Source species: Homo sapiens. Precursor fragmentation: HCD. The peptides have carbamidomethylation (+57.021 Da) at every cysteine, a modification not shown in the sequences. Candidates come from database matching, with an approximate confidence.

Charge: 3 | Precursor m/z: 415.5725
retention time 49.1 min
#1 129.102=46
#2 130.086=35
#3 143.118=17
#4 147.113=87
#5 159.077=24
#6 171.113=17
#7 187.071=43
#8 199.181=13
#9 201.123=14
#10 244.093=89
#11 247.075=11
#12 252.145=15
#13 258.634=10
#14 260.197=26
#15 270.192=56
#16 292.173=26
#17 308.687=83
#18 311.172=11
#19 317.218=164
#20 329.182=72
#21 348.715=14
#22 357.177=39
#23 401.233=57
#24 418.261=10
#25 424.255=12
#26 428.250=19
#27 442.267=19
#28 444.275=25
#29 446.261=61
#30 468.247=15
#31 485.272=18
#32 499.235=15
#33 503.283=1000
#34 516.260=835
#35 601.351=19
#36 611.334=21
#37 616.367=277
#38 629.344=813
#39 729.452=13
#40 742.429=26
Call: RLMDLLGEGLK (very high)
PTMs: none | Elemental formula: C54H97N15O16S | Theoretical neutral mass: 1243.6958 Da | Mass error: -0.1 ppm | Backbone bonds with an ion: 9 of 10 | From protein: Arginine--tRNA ligase, cytoplasmic (RARS1, P54136) | Residues: 461-471 | Measured neutral mass: 1243.696 Da
Fragment ions: 147.11 -> y1, 260.20 -> y2, 317.22 -> y3, 446.26 -> y4, 503.28 -> y5, 252.15 -> y5++, 616.37 -> y6, 308.69 -> y6++, 729.45 -> y7, 270.19 -> b2, 401.23 -> b3, 201.12 -> b3++, 516.26 -> b4, 258.63 -> b4++, 629.34 -> b5, 742.43 -> b6, 129.10 -> y1-H2O, 130.09 -> y1-NH3, 428.25 -> y4-H2O, 485.27 -> y5-H2O, 499.24 -> b4-NH3, 611.33 -> b5-H2O, 601.35 -> a5, 143.12 -> int. LG-CO, 159.08 -> int. GE-CO, 171.11 -> int. LG, 187.07 -> int. GE, 244.09 -> int. GEG, 247.08 -> int. MD, 357.18 -> int. LGEG